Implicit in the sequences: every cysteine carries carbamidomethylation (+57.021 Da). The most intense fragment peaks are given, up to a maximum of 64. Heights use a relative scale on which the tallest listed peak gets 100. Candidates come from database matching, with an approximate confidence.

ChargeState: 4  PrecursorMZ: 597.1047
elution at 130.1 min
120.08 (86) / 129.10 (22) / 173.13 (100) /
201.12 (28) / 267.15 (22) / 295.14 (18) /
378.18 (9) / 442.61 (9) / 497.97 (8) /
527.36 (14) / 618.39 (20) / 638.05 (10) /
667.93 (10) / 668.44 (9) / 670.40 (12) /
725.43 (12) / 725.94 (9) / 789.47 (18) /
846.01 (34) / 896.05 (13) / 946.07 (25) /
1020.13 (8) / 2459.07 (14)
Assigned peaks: 173.13 -> a2; 120.08 -> immonium F; 846.01 -> y15 2+; 201.12 -> b2; 946.07 -> y17 2+; 129.10 -> y1-H2O; 267.15 -> FF-CO internal; 618.39 -> y11 2+; 789.47 -> y14 2+; 295.14 -> FF internal; 527.36 -> y5; 667.93 -> y12 2+
Plausible peptides:
  SLFFTVLQDVPVRDLKPAIVK (0.90)
Calculated monoisotopic mass: 2384.3832 Da | Mass error: +2.7 ppm | From protein: Alpha-2-macroglobulin (A2M, P01023) | Location: 1428-1448 | Organism: Homo sapiens | Precursor neutral mass: 2384.390 Da

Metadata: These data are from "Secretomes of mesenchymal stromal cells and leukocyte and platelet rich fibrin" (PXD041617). Origin (species): Homo sapiens. Proteins were subjected to digestion with trypsin. Spectra were acquired by HCD fragmentation; the instrument was LTQ Orbitrap Elite.